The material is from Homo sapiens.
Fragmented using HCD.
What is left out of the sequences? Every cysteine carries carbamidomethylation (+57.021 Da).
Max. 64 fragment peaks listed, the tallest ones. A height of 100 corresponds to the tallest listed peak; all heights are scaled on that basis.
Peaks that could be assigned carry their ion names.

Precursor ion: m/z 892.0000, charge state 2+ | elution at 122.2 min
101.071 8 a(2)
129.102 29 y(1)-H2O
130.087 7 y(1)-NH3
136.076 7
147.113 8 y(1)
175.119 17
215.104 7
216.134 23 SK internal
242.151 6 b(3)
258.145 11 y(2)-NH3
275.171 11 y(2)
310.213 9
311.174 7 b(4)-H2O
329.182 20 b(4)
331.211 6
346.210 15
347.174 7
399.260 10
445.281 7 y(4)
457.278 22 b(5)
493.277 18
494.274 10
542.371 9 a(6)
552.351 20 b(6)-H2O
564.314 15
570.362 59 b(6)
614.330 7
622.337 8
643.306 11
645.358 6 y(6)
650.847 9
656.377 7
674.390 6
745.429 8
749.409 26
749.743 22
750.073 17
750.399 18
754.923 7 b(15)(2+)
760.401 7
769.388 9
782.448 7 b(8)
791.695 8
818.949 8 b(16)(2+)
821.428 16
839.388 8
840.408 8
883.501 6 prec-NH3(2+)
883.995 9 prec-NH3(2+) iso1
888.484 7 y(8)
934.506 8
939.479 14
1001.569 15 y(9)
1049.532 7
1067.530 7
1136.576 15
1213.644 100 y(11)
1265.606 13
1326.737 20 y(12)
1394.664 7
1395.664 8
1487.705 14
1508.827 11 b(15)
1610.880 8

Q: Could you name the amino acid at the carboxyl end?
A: That is lysine (K).

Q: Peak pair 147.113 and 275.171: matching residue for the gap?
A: The match is glutamine (Q): gap 128.058, residue mass 128.059.

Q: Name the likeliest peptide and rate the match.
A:
* AGLSKLPDLKDAEAVQK: confident, 99%

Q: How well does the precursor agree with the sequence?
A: Compared with the calculated m/z (892.0016), the error amounts to -1.8 ppm.

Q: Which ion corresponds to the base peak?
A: m/z 1213.644 is labelled y(11), which refers to the last 11 residues (PDLKDAEAVQK), charge 1+.